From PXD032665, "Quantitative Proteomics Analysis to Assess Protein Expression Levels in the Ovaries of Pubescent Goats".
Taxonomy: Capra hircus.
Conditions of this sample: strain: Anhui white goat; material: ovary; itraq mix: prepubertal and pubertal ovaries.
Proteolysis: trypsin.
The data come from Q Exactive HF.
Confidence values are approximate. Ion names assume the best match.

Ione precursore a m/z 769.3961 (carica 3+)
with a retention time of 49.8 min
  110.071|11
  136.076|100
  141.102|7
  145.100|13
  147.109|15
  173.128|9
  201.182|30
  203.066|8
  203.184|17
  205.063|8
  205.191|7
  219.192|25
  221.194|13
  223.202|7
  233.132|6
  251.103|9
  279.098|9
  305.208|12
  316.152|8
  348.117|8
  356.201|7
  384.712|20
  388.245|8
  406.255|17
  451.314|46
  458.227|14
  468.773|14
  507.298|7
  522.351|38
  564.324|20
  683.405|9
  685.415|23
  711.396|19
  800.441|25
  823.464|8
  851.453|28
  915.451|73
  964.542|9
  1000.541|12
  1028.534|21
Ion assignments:
451.314,y1+ +K(+304.21)
522.351,y2+ +A
685.415,y3+ +Y
800.441,y4+ +D
1000.541,y6+ +SL
406.255,b1+ +(+304.21)-T
507.298,b2+ +T
564.324,b3+ +G
711.396,b4+ +F
915.451,b6+ +GM(+15.99)
1028.534,b7+ +I
851.453,b6-CH4SO+
203.066,int DS
205.063,int GM(+15.99)
136.076,Imm-Y
305.208,cleaved tag
Match: (+304.21)-TTGFGM(+15.99)IYDSLDYAK(+304.21)
Confidence: 0.99
Monoisotopic mass: 2305.1762 Da | Error: -4.2 ppm | Share of listed intensity explained: 62% | Bonds covered: 11 of 14 | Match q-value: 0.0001 | Precursor neutral mass: 2305.166 Da